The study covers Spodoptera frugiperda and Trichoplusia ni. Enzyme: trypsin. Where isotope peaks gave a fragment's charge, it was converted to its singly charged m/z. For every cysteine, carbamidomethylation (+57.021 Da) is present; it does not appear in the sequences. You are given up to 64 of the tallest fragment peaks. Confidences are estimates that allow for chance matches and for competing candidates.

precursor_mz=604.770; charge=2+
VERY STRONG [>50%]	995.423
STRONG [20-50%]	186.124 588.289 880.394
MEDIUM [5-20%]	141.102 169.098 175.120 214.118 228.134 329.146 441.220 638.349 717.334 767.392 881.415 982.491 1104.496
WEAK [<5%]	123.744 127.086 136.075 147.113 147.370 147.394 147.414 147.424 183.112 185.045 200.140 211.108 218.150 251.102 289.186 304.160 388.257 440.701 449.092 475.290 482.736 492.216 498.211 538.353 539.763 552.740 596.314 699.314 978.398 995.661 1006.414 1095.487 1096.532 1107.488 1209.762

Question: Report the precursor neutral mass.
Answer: 1207.525 Da, found by subtracting 1.00728 from the m/z and multiplying the difference by 2.

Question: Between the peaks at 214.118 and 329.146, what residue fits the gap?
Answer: The residue matching the gap of 115.028 is aspartate (D), residue mass 115.027.

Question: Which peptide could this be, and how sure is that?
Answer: NVDYEFHER (confidence 0.99)

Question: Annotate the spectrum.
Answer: 136.075 -> immonium Y | 175.120 -> y1 | 186.124 -> a2 | 214.118 -> b2 | 304.160 -> y2 | 329.146 -> b3 | 440.701 -> y6^2 | 441.220 -> y3 | 498.211 -> y7^2 | 588.289 -> y4 | 717.334 -> y5 | 880.394 -> y6 | 978.398 -> y7-NH3 | 995.423 -> y7

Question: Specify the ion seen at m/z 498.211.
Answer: m/z 498.211 is due to y7^2, that is, the last 7 residues (DYEFHER), charge 2+.

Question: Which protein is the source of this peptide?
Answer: TBC1 domain family member 9 isoform X1 (LOC118267222, A0A9R0D1P5, Spodoptera frugiperda), residues 135 to 143 (shared; other genes: 1).